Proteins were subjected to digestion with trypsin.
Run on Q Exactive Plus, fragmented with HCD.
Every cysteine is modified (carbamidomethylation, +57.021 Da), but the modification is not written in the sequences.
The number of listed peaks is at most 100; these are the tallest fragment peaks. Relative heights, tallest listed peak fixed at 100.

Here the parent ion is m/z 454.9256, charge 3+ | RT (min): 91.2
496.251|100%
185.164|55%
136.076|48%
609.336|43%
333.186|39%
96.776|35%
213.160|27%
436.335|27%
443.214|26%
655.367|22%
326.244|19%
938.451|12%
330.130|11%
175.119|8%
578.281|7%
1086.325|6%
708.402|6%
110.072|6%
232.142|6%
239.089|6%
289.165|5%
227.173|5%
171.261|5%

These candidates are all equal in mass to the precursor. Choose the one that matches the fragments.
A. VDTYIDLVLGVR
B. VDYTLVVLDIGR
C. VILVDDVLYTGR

Answer: C
The b and y ion matches total 1 for A, 2 for B and 10 for C.

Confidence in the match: confident, 99%
Peak identities: 496.251 [y4]; 185.164 [a2]; 136.076 [imm. Y]; 609.336 [y5]; 333.186 [y3]; 213.160 [b2]; 443.214 [internal-LVDD]; 655.367 [b6]; 326.244 [b3]; 938.451 [y8]; 330.130 [internal-VDD]; 175.119 [y1]; 708.402 [y6]; 232.142 [y2]; 227.173 [internal-IL]